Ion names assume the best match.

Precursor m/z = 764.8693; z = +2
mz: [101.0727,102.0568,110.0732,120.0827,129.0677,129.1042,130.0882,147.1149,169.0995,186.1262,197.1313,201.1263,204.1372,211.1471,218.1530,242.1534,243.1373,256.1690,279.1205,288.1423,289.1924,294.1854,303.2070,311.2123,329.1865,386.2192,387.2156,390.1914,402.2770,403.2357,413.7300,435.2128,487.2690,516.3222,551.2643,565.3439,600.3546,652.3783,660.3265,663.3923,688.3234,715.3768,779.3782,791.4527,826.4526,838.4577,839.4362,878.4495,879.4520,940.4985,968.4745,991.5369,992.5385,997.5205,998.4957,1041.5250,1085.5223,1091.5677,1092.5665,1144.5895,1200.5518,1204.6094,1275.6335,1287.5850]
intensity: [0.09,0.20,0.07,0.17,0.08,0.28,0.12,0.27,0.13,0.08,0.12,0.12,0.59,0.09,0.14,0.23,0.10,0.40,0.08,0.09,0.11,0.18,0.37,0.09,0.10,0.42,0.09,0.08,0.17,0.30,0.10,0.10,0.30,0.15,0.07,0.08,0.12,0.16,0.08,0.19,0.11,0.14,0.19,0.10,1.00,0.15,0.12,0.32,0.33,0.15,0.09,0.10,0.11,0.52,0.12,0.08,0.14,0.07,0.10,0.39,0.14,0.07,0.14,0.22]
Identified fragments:
y1	147.1149
y2	204.1372
y3	303.2070
y4	402.2770
y5	565.3439
y6	652.3783
y7	838.4577
y8	998.4957
y9	1085.5223
y10	1200.5518
y11	1287.5850
b2	129.0677
b3	242.1534
b4	329.1865
y1-H2O	129.1042
y1-NH3	130.0882
y2-H2O	186.1262
a2	101.0727
VVG internal	256.1690
Top candidate: GALSDSC[Carbamidomethyl]WSYVVGK (prob. 0.99)
Intensity explained: 33%
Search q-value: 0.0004
Measured neutral mass: 1527.724 Da

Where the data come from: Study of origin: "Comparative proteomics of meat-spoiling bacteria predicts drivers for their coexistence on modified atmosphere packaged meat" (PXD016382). Sample details: material: bacterial cells; medium: meat simulation medium; time: exponential growth phase. The proteins were cleaved with trypsin. Acquisition details: instrument Q Exactive HF-X, fragmentation HCD.